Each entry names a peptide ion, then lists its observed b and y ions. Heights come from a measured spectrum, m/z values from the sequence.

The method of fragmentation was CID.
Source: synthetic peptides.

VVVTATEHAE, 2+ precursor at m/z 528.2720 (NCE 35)
148.060|1 "y1"
199.144|30 "b2"
219.098|2 "y2"
293.627|1 "y5(2+)"
298.213|13 "b3"
329.146|1 "y6(2+)"
356.156|3 "y3"
379.669|1 "y7(2+)"
399.260|9 "b4"
419.227|1 "b8(2+)"
429.204|22 "y8(2+)"
454.745|2 "b9(2+)"
470.297|12 "b5"
478.738|1 "y9(2+)"
485.199|7 "y4"
571.345|3 "b6"
586.247|28 "y5"
657.284|21 "y6"
700.388|2 "b7"
758.332|53 "y7"
837.446|4 "b8"
857.400|100 "y8"
908.484|4 "b9"
956.468|2 "y9"

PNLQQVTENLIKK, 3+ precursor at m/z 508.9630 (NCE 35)
147.113|2 "y1"
212.103|18 "b2"
275.208|6 "y2"
308.213|8 "y5(2+)"
325.187|9 "b3"
372.734|3 "y6(2+)"
388.292|9 "y3"
423.258|16 "y7(2+)"
453.246|14 "b4"
472.792|13 "y8(2+)"
501.376|5 "y4"
536.822|9 "y9(2+)"
581.304|29 "b5"
600.851|19 "y10(2+)"
615.419|16 "y5"
657.393|63 "y11(2+)"
680.373|13 "b6"
689.888|2 "b12(2+)"
714.414|100 "y12(2+)"
744.461|20 "y6"
781.420|3 "b7"
845.509|42 "y7"
910.463|3 "b8"
944.578|6 "y8"
1024.506|2 "b9"
1072.636|2 "y9"
1137.590|2 "b10"
1200.695|1 "y10"
1250.674|3 "b11"

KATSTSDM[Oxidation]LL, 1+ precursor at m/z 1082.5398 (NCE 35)
301.187|1 "b3"
388.219|2 "b4"
392.221|2 "y3"
489.267|5 "b5"
507.248|1 "y4"
576.299|6 "b6"
594.280|2 "y5"
691.326|81 "b7"
695.328|6 "y6"
782.360|6 "y7"
838.361|15 "b8"
883.408|11 "y8"
951.445|100 "b9"
954.445|8 "y9"

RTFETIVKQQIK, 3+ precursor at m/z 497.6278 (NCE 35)
147.113|6 "y1"
258.156|3 "b2"
258.661|3 "y4(2+)"
260.197|8 "y2"
267.637|2 "b4(2+)"
318.161|5 "b5(2+)"
322.708|19 "y5(2+)"
372.242|55 "y6(2+)"
374.703|3 "b6(2+)"
388.255|6 "y3"
405.224|12 "b3"
424.237|2 "b7(2+)"
428.784|12 "y7(2+)"
479.308|91 "y8(2+)"
488.285|13 "b8(2+)"
516.314|42 "y4"
534.267|74 "b4"
543.830|8 "y9(2+)"
552.314|12 "b9(2+)"
616.343|13 "b10(2+)"
617.364|52 "y10(2+)"
635.315|83 "b5"
644.409|100 "y5"
667.888|9 "y11(2+)"
672.885|20 "b11(2+)"
743.477|83 "y6"
748.399|87 "b6"
847.467|72 "b7"
856.561|5 "y7"
957.609|2 "y8"
975.562|6 "b8"
1086.652|1 "y9"
1103.621|1 "b9"
1233.720|1 "y10"

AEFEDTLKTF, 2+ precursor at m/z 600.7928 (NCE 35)
201.087|15 "b2"
267.134|77 "y2"
305.184|1 "y5(2+)"
348.155|9 "b3"
395.229|38 "y3"
427.219|1 "y7(2+)"
467.729|5 "b8(2+)"
477.198|11 "b4"
500.753|48 "y8(2+)"
508.313|13 "y4"
518.253|21 "b9(2+)"
565.274|2 "y9(2+)"
592.225|100 "b5"
609.361|9 "y5"
693.273|13 "b6"
724.388|31 "y6"
806.357|85 "b7"
853.430|23 "y7"
934.452|65 "b8"
1000.499|47 "y8"
1035.499|56 "b9"
1129.541|1 "y9"

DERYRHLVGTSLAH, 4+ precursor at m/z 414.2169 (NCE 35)
156.077|13 "y1"
170.603|1 "y3(2+)"
201.093|1 "b3(2+)"
214.119|3 "y4(2+)"
227.114|13 "y2"
240.786|1 "b5(3+)"
245.077|1 "b2"
264.642|3 "y5(2+)"
286.472|1 "b6(3+)"
293.153|3 "y6(2+)"
312.175|1 "y9(3+)"
324.167|10 "b7(3+)"
340.198|11 "y3"
342.687|2 "y7(2+)"
357.189|63 "b8(3+)"
360.675|1 "b5(2+)"
364.209|1 "y10(3+)"
376.197|17 "b9(3+)"
399.229|14 "y8(2+)"
409.879|1 "b10(3+)"
427.230|28 "y4"
429.204|36 "b6(2+)"
438.890|3 "b11(3+)"
467.759|1 "y9(2+)"
470.597|5 "y12(3+)"
476.585|2 "b12(3+)"
485.746|100 "b7(2+)"
500.264|5 "b13(3+)"
513.611|1 "y13(3+)"
528.278|5 "y5"
535.281|30 "b8(2+)"
545.809|1 "y10(2+)"
563.791|26 "b9(2+)"
564.241|26 "b4"
585.299|38 "y6"
614.315|8 "b10(2+)"
627.341|1 "y11(2+)"
657.831|4 "b11(2+)"
684.367|1 "y7"
705.392|19 "y12(2+)"
714.373|7 "b12(2+)"
720.342|1 "b5"
769.913|1 "y13(2+)"
1090.612|1 "y10"

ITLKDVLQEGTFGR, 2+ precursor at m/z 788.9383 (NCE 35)
232.140|2 "y2"
328.223|2 "b3"
379.209|9 "y3"
454.235|1 "y8(2+)"
456.282|11 "b8(2+)"
456.318|11 "b4"
480.257|8 "y4"
537.278|41 "y5"
549.314|1 "b10(2+)"
561.283|1 "y10(2+)"
571.345|16 "b5"
599.838|5 "b11(2+)"
625.330|38 "y11(2+)"
666.321|35 "y6"
670.413|24 "b6"
673.372|3 "b12(2+)"
681.872|50 "y12(2+)"
732.396|17 "y13(2+)"
783.497|2 "b7"
794.379|9 "y7"
907.463|64 "y8"
911.556|9 "b8"
1006.532|41 "y9"
1040.599|12 "b9"
1097.620|4 "b10"
1121.559|100 "y10"
1198.668|10 "b11"
1249.654|14 "y11"
1345.736|3 "b12"
1362.738|5 "y12"
1402.758|3 "b13"
1463.785|1 "y13"

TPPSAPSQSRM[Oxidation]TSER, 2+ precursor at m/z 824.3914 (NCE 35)
304.162|2 "y2"
383.193|1 "b4"
391.194|7 "y3"
454.230|7 "b5"
492.241|5 "y4"
597.780|8 "y10(2+)"
633.299|7 "y11(2+)"
638.314|3 "b7"
639.277|3 "y5"
672.814|1 "b13(2+)"
676.815|8 "y12(2+)"
725.341|100 "y13(2+)"
737.336|5 "b14(2+)"
766.373|11 "b8"
773.868|14 "y14(2+)"
853.405|2 "b9"
882.410|1 "y7"
1009.506|12 "b10"
1010.468|7 "y8"
1097.500|3 "y9"
1156.542|3 "b11"
1257.589|2 "b12"
1352.622|3 "y12"
1449.675|3 "y13"
1473.664|20 "b14"
1546.728|2 "y14"

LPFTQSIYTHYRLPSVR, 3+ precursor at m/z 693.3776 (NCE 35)
211.144|2 "b2"
274.187|1 "y2"
286.182|1 "y5(2+)"
358.213|4 "b3"
361.219|2 "y3"
364.232|1 "y6(2+)"
445.764|4 "y7(2+)"
458.272|4 "y4"
459.260|3 "b4"
514.293|7 "y8(2+)"
564.817|9 "y9(2+)"
571.356|5 "y5"
587.319|5 "b5"
646.349|29 "y10(2+)"
674.351|10 "b6"
676.338|12 "b11(2+)"
702.891|16 "y11(2+)"
727.457|2 "y6"
746.407|61 "y12(2+)"
754.388|4 "b12(2+)"
787.435|2 "b7"
810.436|54 "y13(2+)"
810.930|54 "b13(2+)"
859.457|2 "b14(2+)"
860.960|100 "y14(2+)"
890.521|1 "y7"
902.973|2 "b15(2+)"
950.498|1 "b8"
1027.580|1 "y8"
1051.546|1 "b9"
1128.627|1 "y9"
1188.605|1 "b10"
1351.668|1 "b11"
1620.853|1 "b13"

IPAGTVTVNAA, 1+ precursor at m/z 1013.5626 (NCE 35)
339.203|2 "b4"
374.203|2 "y4"
440.250|9 "b5"
475.251|2 "y5"
539.319|20 "b6"
574.320|1 "y6"
640.366|18 "b7"
675.367|3 "y7"
732.389|3 "y8"
739.435|46 "b8"
803.426|1 "y9"
853.478|40 "b9"
900.479|14 "y10"
924.515|100 "b10"

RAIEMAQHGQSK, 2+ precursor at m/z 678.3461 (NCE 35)
228.146|11 "b2"
234.145|9 "y2"
341.230|10 "b3"
362.203|1 "y3"
419.225|2 "y4"
443.714|5 "y8(2+)"
469.237|19 "b8(2+)"
470.272|13 "b4"
508.235|2 "y9(2+)"
556.284|21 "y5"
564.777|86 "y10(2+)"
600.296|25 "y11(2+)"
601.313|4 "b5"
605.293|5 "b11(2+)"
672.350|2 "b6"
755.379|3 "y7"
886.420|60 "y8"
937.467|3 "b8"
994.489|1 "b9"
1015.463|73 "y9"
1122.547|14 "b10"
1128.547|100 "y10"
1199.584|2 "y11"
1209.579|17 "b11"

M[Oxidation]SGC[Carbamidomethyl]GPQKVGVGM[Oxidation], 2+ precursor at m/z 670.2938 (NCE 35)
223.075|38 "y2"
235.075|8 "b2"
292.096|2 "b3"
303.668|2 "y6(2+)"
322.143|12 "y3"
379.165|36 "y4"
416.223|2 "y8(2+)"
444.734|6 "y9(2+)"
452.127|15 "b4"
478.233|36 "y5"
481.215|2 "b9(2+)"
509.148|11 "b5"
509.726|11 "b10(2+)"
524.749|10 "y10(2+)"
553.260|20 "y11(2+)"
559.260|13 "b11(2+)"
587.771|41 "b12(2+)"
596.776|26 "y12(2+)"
606.201|49 "b6"
606.328|49 "y6"
734.260|21 "b7"
734.387|21 "y7"
831.439|28 "y8"
862.355|29 "b8"
888.461|37 "y9"
961.423|74 "b9"
1018.444|26 "b10"
1048.491|5 "y10"
1105.513|12 "y11"
1117.513|100 "b11"
1174.534|21 "b12"
1192.545|2 "y12"

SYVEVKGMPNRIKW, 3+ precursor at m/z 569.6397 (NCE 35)
167.100|1 "y2(2+)"
205.097|3 "y1"
251.103|9 "b2"
301.692|1 "y4(2+)"
333.192|1 "y2"
350.171|3 "b3"
353.692|1 "b6(2+)"
382.203|1 "b7(2+)"
407.240|5 "y6(2+)"
446.276|1 "y3"
447.723|2 "b8(2+)"
472.760|1 "y7(2+)"
479.214|3 "b4"
496.250|1 "b9(2+)"
501.271|4 "y8(2+)"
553.271|2 "b10(2+)"
565.319|1 "y9(2+)"
578.282|2 "b5"
602.377|1 "y4"
614.853|10 "y10(2+)"
631.322|1 "b11(2+)"
679.374|18 "y11(2+)"
687.864|2 "b12(2+)"
706.377|1 "b6"
716.420|2 "y5"
728.908|100 "y12(2+)"
751.911|33 "b13(2+)"
763.398|2 "b7"
810.440|3 "y13(2+)"
813.473|9 "y6"
894.439|2 "b8"
944.513|1 "y7"
991.492|1 "b9"
1001.535|3 "y8"
1129.630|1 "y9"
1228.698|1 "y10"
1261.636|1 "b11"
1357.741|1 "y11"
1374.720|1 "b12"